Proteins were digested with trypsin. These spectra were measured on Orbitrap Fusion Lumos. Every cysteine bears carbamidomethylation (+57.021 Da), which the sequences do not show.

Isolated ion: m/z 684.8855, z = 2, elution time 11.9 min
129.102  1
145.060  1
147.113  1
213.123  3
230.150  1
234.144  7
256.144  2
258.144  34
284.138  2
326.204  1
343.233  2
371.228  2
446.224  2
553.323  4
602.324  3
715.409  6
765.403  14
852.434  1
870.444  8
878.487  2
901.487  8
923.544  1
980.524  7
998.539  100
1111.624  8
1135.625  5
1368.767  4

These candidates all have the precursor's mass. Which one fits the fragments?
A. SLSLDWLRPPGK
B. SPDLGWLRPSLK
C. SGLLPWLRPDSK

Selected: C, SGLLPWLRPDSK.

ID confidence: 0.99
Annotated peaks:
- 129.102: y1-H2O+
- 145.060: b2+
- 147.113: y1+
- 230.150: a3+
- 234.144: y2+
- 256.144: internal-PW-CO
- 258.144: b3+
- 284.138: internal-PW
- 343.233: a4+
- 371.228: b4+
- 446.224: y4+
- 553.323: internal-PWLR
- 602.324: y5+
- 715.409: y6+
- 765.403: internal-PWLRPD
- 901.487: y7+
- 923.544: b8+
- 980.524: y8-H2O+
- 998.539: y8+
- 1111.624: y9+
- 1135.625: b10+
- 1368.767: p+